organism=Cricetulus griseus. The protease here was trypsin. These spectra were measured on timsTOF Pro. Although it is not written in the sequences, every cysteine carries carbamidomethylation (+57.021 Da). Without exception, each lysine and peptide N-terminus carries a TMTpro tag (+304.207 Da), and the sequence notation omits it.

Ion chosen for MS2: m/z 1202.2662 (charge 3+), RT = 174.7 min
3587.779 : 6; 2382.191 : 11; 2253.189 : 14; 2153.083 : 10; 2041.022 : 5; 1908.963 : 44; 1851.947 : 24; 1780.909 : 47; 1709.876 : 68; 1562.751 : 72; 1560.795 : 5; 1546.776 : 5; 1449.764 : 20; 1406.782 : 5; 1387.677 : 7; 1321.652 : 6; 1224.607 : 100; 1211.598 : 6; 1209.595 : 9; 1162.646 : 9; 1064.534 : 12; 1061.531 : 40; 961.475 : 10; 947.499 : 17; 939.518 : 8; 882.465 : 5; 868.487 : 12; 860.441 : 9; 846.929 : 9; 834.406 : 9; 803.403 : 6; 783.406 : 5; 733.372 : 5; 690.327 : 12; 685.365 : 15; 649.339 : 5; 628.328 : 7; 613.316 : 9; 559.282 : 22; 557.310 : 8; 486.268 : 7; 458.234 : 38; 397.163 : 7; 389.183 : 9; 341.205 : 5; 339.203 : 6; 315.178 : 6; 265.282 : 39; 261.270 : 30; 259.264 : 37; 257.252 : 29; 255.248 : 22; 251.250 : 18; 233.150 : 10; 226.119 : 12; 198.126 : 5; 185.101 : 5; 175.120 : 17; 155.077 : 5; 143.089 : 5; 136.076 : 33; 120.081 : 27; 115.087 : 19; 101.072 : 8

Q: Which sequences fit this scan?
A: SPEDTLNYPQLFAAGMLSGVFTTGIMTPGER
Reliability: 0.95
Other possibilities: nothing close

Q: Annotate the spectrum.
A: 1224.607 b8, 1709.876 b12, 1780.909 b13, 1908.963 b15, 1061.531 b7, 458.234 y4, 136.076 imm(Y), 120.081 imm(F), 1851.947 b14, 559.282 y5, 947.499 b6, 175.120 y1, 690.327 y6, 226.119 internal PQ, 2153.083 b17, 961.475 y9, 860.441 y8, 834.406 b5, 1209.595 y11, 389.183 internal YPQ, 101.072 imm(Q), 557.310 internal PQLFA, 486.268 internal PQLF, 339.203 internal PQL, 803.403 y7, 1321.652 b9, 783.406 y15(2+), 733.372 b4

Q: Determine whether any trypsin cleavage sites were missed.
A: Missed cleavages: none.

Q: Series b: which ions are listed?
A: b4, b5, b6, b7, b8, b9, b12, b13, b14, b15 and b17.